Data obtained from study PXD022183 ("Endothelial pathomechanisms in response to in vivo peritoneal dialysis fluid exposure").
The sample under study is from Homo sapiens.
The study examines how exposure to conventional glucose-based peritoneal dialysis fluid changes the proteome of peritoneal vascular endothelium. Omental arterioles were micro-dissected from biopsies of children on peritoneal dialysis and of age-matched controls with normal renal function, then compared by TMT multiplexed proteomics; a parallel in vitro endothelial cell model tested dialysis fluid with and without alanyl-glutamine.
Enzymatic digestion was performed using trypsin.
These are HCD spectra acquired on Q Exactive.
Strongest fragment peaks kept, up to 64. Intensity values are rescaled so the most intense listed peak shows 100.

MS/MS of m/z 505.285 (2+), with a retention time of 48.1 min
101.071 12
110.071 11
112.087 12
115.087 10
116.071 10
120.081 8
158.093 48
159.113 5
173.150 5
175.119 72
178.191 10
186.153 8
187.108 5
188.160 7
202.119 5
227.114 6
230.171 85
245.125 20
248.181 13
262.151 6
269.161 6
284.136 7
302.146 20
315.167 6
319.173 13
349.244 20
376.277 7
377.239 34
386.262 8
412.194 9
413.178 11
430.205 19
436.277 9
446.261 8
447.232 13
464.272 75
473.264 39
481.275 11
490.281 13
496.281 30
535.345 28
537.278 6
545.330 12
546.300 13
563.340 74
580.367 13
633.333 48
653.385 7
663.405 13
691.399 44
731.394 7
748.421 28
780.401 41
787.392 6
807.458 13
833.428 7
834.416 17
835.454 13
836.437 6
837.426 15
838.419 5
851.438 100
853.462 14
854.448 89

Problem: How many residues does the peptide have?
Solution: 7 residues.

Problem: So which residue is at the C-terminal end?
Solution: Arginine [R].

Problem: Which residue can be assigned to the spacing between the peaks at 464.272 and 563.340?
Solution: The distance between the peaks is 99.068, which fits the residue mass of valine (V), 99.068.

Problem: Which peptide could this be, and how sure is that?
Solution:
#1 (+229.16)-FSVQGSR (99%)

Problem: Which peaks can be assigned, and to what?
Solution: {"cleaved tag": 230.171, "b2": 464.272, "b3": 563.340, "y1": 175.119, "y6": 633.333, "y1-NH3": 158.093, "b4": 691.399, "b1": 377.239, "precursor-H2O(2+)": 496.281, "b5": 748.421, "a3": 535.345, "y2-NH3": 245.125, "a1": 349.244, "y3-NH3": 302.146, "y4-NH3": 430.205, "y5": 546.300, "b6": 835.454, "y3": 319.173, "a6": 807.458, "y4": 447.232, "a4": 663.405, "Imm-R-NH3": 112.087, "b3-H2O": 545.330, "Imm-Q": 101.071, "a2": 436.277, "Imm-F": 120.081, "b2-H2O": 446.261, "b5-NH3": 731.394, "int. SVQ": 315.167, "y2": 262.151, "int. SV-CO": 159.113, "int. SV": 187.108}

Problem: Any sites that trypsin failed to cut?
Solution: None present.

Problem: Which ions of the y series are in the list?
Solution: y1, y2, y3, y4, y5 and y6.